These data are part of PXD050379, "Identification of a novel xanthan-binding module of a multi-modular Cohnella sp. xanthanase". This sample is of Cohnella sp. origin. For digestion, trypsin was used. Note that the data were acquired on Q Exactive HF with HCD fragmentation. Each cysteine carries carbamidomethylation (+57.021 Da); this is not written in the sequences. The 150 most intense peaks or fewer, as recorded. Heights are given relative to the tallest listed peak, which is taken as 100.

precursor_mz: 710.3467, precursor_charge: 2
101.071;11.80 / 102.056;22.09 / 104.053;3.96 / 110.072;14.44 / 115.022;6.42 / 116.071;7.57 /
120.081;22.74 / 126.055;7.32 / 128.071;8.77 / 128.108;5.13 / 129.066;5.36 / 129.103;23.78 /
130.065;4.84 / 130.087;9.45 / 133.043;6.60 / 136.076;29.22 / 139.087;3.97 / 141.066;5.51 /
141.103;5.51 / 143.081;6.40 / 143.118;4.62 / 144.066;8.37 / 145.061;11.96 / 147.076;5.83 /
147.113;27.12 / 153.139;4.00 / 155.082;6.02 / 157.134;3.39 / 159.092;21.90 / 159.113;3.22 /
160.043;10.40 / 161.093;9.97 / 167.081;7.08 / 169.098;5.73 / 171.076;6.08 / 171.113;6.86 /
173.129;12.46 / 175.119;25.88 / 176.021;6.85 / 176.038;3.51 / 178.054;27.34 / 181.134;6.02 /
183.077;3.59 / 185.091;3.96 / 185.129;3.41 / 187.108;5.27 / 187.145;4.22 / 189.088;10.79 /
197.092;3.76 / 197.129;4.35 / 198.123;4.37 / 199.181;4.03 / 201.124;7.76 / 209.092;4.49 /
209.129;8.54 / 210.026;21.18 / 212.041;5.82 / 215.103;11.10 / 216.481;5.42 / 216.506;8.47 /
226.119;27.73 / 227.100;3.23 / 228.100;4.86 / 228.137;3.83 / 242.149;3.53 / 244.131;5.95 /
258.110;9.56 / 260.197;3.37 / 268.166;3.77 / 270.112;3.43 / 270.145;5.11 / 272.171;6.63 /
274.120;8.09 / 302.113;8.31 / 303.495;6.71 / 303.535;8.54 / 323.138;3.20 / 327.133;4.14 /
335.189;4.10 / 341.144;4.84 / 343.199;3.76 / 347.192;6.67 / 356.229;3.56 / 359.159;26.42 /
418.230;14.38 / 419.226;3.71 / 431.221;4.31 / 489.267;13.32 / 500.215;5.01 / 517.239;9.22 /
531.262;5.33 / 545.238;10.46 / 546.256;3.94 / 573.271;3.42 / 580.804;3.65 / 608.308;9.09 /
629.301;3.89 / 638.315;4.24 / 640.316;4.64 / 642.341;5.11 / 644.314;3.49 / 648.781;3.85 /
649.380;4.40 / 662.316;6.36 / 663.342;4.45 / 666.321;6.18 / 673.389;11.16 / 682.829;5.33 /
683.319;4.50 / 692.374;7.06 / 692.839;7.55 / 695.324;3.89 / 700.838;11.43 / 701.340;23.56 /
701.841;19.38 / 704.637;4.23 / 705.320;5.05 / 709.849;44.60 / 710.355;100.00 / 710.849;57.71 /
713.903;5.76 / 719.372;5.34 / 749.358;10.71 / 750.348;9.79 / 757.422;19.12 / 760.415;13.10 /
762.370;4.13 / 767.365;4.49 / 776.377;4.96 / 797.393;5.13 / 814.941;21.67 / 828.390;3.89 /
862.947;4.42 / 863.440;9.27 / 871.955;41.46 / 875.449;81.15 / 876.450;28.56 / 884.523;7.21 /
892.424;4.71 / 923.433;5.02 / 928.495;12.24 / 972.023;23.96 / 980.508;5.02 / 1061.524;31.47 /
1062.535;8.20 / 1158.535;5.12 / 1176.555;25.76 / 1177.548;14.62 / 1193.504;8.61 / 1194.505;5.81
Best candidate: GSVN[+0.9840]WDSALAAAEK
Posterior probability: 99%
PTMs: deamidation on N4
Chemical formula: C61H94N16O23
Precursor mass error: +7.8 ppm
Intensity explained: 31%
Neutral mass: 1418.679 Da
Stretches of unproven order: G1-S2, A8-L9, A12-E13
Fragment assignments: 102.06 -> imm E; 129.10 -> y1-H2O+; 130.09 -> y1-NH3+; 145.06 -> b2+; 147.11 -> y1+; 159.09 -> imm W; 226.12 -> b3-H2O+; 244.13 -> b3+; 341.14 -> b4-H2O+; 343.20 -> SALA internal; 347.19 -> y3+; 359.16 -> b4+; 418.23 -> y4+; 489.27 -> y5+; 517.24 -> a5+; 531.26 -> y10++; 545.24 -> b5+; 638.32 -> y12++; 673.39 -> y7+; 701.34 -> p-H2O++; 701.84 -> p-H2O++ isotope; 760.42 -> y8+; 875.45 -> y9+; 876.45 -> y9+ isotope; 1061.52 -> y10+; 1062.54 -> y10+ isotope; 1158.54 -> y11-H2O+; 1176.56 -> y11+